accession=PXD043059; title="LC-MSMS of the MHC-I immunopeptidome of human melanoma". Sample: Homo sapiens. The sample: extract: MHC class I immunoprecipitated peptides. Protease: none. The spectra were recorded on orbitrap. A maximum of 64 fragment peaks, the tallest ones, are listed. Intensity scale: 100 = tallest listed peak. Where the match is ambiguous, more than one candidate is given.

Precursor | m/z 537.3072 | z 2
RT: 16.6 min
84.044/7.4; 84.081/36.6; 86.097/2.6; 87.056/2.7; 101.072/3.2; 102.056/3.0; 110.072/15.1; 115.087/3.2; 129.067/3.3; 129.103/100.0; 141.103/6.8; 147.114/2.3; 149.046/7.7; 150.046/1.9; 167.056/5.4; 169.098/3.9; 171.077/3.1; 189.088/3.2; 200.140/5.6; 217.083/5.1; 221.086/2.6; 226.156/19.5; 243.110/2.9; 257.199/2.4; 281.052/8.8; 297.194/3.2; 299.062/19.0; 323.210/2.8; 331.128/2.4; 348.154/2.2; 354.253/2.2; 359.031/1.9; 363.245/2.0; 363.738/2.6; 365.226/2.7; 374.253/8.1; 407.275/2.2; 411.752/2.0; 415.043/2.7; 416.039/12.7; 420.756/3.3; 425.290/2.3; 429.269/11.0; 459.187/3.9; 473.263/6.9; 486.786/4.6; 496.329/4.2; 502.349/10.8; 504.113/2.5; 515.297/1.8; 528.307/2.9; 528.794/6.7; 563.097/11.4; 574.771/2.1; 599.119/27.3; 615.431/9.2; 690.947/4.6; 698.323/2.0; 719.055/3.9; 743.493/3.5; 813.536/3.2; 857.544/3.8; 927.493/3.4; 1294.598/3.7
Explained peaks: 84.044 Q-NH3 immonium, 84.081 K-NH3 immonium, 86.097 L/I immonium, 87.056 N immonium, 101.072 Q immonium, 129.103 y1-H2O, 147.114 y1, 189.088 a2, 217.083 b2, 331.128 b3, 363.738 y6-NH3++, 374.253 y3, 420.756 y7-NH3++, 429.269 y7++, 459.187 b4, 486.786 y8++, 502.349 y4, 528.307 prec-H2O++, 528.794 prec-NH3++, 615.431 y5, 743.493 y6, 857.544 y7
Ranking:
1. TDNQIKARK 99%
Chemical formula: C44H80N16O15
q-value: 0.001
Source protein: NAD(P)H dehydrogenase [quinone] 1 (NQO1, P15559)
Protein positions: 266-274
Protein's organism: Homo sapiens